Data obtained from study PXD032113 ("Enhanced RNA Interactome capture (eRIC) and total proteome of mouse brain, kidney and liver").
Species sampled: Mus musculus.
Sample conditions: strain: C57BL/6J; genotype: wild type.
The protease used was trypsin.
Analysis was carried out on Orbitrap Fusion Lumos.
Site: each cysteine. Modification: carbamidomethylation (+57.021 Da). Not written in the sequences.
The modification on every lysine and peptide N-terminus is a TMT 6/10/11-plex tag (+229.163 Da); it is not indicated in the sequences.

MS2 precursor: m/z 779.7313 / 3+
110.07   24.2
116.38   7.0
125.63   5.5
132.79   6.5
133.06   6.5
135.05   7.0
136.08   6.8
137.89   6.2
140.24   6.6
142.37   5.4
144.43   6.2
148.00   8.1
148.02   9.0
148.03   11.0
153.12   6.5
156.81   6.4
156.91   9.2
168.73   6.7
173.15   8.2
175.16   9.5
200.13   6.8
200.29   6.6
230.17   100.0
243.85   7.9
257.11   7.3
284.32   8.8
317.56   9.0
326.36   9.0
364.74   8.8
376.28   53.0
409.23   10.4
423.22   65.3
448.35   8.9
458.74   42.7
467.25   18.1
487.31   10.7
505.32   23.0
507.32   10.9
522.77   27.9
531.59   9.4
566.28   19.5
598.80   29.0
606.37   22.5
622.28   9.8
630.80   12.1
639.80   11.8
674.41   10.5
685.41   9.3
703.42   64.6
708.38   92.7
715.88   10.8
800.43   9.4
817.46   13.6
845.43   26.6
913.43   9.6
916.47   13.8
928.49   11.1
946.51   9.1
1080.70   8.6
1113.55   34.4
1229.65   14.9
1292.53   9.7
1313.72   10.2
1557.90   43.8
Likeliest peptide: LSYDHAQSM[Oxidation]IENPTEK, probability 99%
Elemental formula: C95[13C]8H163N23[15N]2O34S
Cleavages seen: 12 of 15
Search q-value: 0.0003
Protein match: DIS3-like exonuclease 2 (Dis3l2, Q8CI75)
Residues: 490-505
Residues the ladder does not order: L1-D4
Fragment annotation: 230.17: tag ion, 708.38: b4, 423.22: b5++, 703.42: y4, 376.28: y1, 458.74: b6++, 1113.55: b8-H2O, 522.77: b7++, 845.43: b5, 110.07: H immonium, 505.32: y2, 606.37: y3, 566.28: b8++, 1229.65: y9-CH4SO, 916.47: b6, 817.46: y5, 630.80: b9-H2O++, 639.80: b9++, 928.49: y6-H2O, 487.31: y2-H2O, 800.43: y5-NH3, 685.41: y4-H2O, 946.51: y6, 136.08: Y immonium